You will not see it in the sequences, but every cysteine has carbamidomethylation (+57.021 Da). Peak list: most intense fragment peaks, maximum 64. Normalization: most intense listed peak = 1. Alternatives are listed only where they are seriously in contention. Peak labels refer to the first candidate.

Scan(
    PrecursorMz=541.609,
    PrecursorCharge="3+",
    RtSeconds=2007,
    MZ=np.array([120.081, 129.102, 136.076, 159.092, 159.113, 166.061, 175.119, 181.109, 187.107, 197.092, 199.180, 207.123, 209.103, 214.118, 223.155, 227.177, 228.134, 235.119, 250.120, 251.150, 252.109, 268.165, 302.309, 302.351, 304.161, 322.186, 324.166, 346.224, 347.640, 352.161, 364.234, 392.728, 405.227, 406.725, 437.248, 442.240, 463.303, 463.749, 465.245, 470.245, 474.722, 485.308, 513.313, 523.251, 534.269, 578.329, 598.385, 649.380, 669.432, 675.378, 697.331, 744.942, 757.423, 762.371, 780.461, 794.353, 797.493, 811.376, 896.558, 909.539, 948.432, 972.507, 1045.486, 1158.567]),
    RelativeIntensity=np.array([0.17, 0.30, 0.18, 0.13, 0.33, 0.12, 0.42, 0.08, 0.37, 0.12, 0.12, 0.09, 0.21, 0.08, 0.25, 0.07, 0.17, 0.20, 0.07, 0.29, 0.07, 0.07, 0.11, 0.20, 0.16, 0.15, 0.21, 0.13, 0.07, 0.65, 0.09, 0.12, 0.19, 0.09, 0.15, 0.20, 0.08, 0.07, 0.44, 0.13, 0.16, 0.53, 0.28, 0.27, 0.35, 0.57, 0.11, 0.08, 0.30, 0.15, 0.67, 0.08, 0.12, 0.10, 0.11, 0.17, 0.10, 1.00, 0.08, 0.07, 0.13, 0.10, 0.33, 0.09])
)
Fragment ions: 175.119 y1; 405.227 y3; 534.269 y4; 697.331 y5; 811.376 y6; 948.432 y7; 474.722 y7^2; 1045.486 y8; 523.251 y8^2; 1158.567 y9; 470.245 y11^3; 352.161 b3; 465.245 b4; 578.329 b5; 675.378 b6; 406.725 b7^2; 463.749 b8^2; 794.353 y6-17; 197.092 b2-18; 187.107 a2; 324.166 a3; 437.248 a4; 181.109 int(AH-28); 199.180 int(IL-28); 207.123 int(PH-28); 209.103 int(AH); 223.155 int(HI-28); 227.177 int(IL); 235.119 int(PH); 251.150 int(HI); 252.109 int(HN); 322.186 int(AHI); 364.234 int(HIL); 136.076 imm(Y)
Top candidate: (ac)-TAHILPHNYEMVR
Match probability: 99%
Formula: C72H111N21O20S
Backbone bonds with an ion: 10 of 12
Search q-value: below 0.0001
Residues whose order the peaks leave open: T1-A2, M11-V12

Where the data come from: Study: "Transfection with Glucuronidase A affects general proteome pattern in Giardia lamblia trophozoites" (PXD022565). Sampled organism(s): Giardia duodenalis assemblage B. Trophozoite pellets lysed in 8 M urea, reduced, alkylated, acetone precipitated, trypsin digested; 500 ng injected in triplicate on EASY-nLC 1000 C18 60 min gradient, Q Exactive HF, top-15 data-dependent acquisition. Conditions of this sample: strain: WBC6; material: trophozoites; genotype: wild type (untransfected); medium: modified TYI-S-33. Proteolysis was carried out with trypsin. Instrument: Q Exactive HF; fragmentation: HCD.